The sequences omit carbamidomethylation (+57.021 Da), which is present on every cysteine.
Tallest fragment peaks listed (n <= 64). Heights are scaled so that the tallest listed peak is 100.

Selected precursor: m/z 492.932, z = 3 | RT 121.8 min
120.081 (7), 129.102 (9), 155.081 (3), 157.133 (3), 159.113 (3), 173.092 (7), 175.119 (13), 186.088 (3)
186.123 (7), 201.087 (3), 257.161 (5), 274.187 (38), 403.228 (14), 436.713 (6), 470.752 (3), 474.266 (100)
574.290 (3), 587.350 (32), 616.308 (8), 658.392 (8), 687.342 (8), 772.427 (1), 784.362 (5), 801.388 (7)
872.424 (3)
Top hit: EAGKTFANAIAEVR
Match confidence: 0.99
Modifications: none | Chemical formula: C64H105N19O21
Peak identities:
- imm(F), 120.081
- a2, 173.092
- y1, 175.119
- internal-AN, 186.088
- internal-GK, 186.123
- b2, 201.087
- y2-NH3, 257.161
- y2, 274.187
- y3, 403.228
- b9-H2O^2+, 436.713
- y4, 474.266
- y5, 587.350
- b6-H2O, 616.308
- y6, 658.392
- b7-H2O, 687.342
- y7, 772.427
- b8-H2O, 801.388
- b9-H2O, 872.424

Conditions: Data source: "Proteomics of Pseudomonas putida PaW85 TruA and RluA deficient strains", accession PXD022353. The material is from Pseudomonas putida KT2440. Cells grown in M9 glucose + casamino acids to mid-log (OD580 ~1.0); whole-cell proteome trypsin digested; label-free LC-MS/MS on Agilent 1200 nanoLC with LTQ Orbitrap XL; MaxQuant/Perseus quantification. Recorded for this sample: strain: PaW85 (KT2440 isogenic); material: whole cells; genotype: truA deletion; medium: M9 glucose + casamino acids; time: mid-log phase. Digest: trypsin. Note that the instrument was LTQ Orbitrap XL.